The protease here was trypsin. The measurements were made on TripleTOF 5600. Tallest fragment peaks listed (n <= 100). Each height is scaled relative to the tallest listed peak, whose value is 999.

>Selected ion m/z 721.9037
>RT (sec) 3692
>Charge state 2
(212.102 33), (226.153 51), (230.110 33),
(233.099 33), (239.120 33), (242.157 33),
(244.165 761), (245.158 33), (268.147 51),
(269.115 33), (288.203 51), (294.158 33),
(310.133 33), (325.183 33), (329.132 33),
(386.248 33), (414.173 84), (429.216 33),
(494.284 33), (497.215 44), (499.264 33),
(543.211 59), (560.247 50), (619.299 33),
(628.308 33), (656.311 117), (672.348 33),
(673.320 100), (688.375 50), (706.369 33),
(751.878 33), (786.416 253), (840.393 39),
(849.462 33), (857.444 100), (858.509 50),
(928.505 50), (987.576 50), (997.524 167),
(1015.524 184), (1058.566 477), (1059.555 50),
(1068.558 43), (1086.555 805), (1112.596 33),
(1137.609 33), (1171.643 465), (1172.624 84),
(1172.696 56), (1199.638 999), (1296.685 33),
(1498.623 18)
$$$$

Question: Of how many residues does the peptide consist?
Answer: 13 residues long.

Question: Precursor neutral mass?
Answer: Neutral mass: 1441.793 Da; formula: (m/z − 1.00728) × 2.

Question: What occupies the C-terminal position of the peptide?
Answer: It is lysine (K).

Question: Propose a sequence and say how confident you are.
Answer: (pyro)-QRYEILAASAIPK
Probability correct: 99%
Lower-ranked matches: none in contention

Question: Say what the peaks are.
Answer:
- y2-H2O, 226.153
- y2, 244.165
- b3-NH3, 414.173
- b9-H2O++, 499.264
- b4-NH3, 543.211
- b4, 560.247
- b5-NH3, 656.311
- b5, 673.320
- b6, 786.416
- b7, 857.444
- b8, 928.505
- b9-H2O, 997.524
- b9, 1015.524
- a10, 1058.566
- b10-H2O, 1068.558
- b10, 1086.555
- a11, 1171.643
- b11, 1199.638
- b12, 1296.685

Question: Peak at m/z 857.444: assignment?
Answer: m/z: 857.444 | Ion: b7 | Description: the first 7 residues (QRYEILA), charge 1+

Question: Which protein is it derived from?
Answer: Myosin motor domain-containing protein (GSONMT00015812001, A0A060XNK2), residues 790 to 802; it is shared, with other genes numbering 3.